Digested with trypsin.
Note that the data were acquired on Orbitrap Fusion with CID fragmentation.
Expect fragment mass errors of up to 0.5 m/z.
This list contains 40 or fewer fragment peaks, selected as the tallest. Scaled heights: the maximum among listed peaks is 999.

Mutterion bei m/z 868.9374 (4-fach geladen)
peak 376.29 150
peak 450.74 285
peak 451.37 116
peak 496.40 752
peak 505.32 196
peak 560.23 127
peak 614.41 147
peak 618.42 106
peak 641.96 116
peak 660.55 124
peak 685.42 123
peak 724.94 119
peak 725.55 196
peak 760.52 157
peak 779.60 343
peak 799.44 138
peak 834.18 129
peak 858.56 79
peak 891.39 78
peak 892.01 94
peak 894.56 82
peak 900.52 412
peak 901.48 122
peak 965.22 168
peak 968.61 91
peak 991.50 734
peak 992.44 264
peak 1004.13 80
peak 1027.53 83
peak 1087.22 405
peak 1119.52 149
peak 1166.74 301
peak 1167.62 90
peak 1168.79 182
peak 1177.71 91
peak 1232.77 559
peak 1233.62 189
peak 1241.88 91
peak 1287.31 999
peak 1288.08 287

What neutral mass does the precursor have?
3471.720 Da, from (m/z − 1.00728) × 4.

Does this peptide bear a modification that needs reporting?
Yes. Present: a TMT 6/10/11-plex tag on the N-terminus, oxidation on M24 and a TMT 6/10/11-plex tag on K27.

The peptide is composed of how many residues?
27 residues.

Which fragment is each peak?
376.29 y1 +K(tmt), 505.32 y2 +E, 618.42 y3 +L, 894.56 y5 +EM(ox), 991.50 y6 +P, 496.40 y6 2+, 1119.52 y7 +Q, 560.23 y7 2+, 641.96 y8 2+ +Y, 968.61 y13 2+, 1004.13 y14 2+ +A, 1166.74 y17 2+ +PVE, 1287.31 y20 2+ +PSG, 614.41 b4, 685.42 b5 +A, 799.44 b6 +N, 450.74 b7 2+ +T, 1177.71 b20 2+, 1241.88 b21 2+ +Q, 724.94 b13-H2O 2+, 760.52 b14-H2O 2+, 834.18 b15-H2O 2+, 891.39 b16-H2O 2+, 965.22 b17-H2O 2+, 1087.22 b19-H2O 2+, 1168.79 b20-H2O 2+, 1232.77 b21-H2O 2+, 900.52 b7 or b16 2+, 992.44 y6 13C

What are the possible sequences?
(tmt)-VSVVANTPSGPVEAFDFDEYQPEM(ox)LEK(tmt)
Confidence in the match: very strong